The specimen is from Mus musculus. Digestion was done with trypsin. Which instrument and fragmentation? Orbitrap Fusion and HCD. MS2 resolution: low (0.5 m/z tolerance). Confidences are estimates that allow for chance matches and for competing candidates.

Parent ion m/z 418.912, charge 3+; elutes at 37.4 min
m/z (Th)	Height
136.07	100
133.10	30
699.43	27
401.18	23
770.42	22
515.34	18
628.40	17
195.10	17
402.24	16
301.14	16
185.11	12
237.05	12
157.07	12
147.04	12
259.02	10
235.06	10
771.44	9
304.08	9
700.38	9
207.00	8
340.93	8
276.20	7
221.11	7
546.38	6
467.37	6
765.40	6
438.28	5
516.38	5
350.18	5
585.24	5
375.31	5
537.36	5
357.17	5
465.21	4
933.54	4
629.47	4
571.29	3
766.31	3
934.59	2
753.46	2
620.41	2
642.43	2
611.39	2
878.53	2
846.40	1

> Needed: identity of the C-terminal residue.
K, that is, lysine.

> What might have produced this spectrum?
YGTYAALLRVK
Confidence: 99%

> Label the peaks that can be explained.
136.07: immonium Y | 147.04: y(1) | 221.11: b(2) | 304.08: b(3)-H2O | 350.18: y(6)²⁺ | 402.24: y(3) | 467.37: y(8)²⁺ | 515.34: y(4) | 516.38: y(4) isotope | 537.36: y(10)-H2O²⁺ | 611.39: y(5)-NH3 | 628.40: y(5) | 629.47: y(5) isotope | 699.43: y(6) | 700.38: y(6) isotope | 753.46: y(7)-NH3 | 770.42: y(7) | 771.44: y(7) isotope | 933.54: y(8) | 934.59: y(8) isotope

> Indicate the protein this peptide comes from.
PH and SEC7 domain-containing protein 1 (Psd, Q5DTT2), residues 952 to 962.

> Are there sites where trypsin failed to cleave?
The number of missed sites is 1: after R9.

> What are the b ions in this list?
b2.

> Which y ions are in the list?
y1, y3, y4, y5, y6, y7 and y8.